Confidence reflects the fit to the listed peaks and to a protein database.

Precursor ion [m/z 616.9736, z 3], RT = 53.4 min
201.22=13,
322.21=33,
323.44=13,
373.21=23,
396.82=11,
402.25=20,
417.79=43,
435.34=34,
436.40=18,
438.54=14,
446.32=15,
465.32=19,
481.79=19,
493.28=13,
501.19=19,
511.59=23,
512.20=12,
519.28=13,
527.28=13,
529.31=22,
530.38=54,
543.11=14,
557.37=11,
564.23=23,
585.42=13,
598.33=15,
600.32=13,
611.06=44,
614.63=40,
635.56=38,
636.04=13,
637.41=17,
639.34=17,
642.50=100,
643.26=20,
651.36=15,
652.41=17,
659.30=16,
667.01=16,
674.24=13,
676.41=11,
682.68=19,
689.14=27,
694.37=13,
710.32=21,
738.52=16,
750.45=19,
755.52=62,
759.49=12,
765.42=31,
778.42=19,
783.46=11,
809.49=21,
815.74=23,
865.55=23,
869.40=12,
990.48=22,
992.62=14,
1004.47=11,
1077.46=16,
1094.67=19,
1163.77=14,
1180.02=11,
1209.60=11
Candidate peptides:
#1 RESVGILNDDDEALFR	almost certain, 98%
Mods: none; Theoretical neutral mass: 1847.9014 Da; Error: -1.3 ppm; Bond coverage: 9 of 15; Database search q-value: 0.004
Assignments:
mz,ion
322.21,y2
373.21,b3
435.34,y3
529.31,b5
611.06,precursor-H2O³⁺
635.56,y5
642.50,b6
738.52,b7-NH3
750.45,y6
755.52,b7
865.55,y7
1094.67,y9

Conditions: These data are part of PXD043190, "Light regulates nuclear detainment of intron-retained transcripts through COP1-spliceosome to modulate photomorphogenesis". The sample was sourced from Arabidopsis thaliana. The sample: genotype: DCS4 overexpression (Flag tag); treatment: immunoprecipitation bait DCS4 (Flag tag). Digestion enzyme: trypsin. The fragmentation method was HCD, and the measurements were made on Orbitrap Fusion. Fragment masses are of low resolution, good to about 0.5 m/z.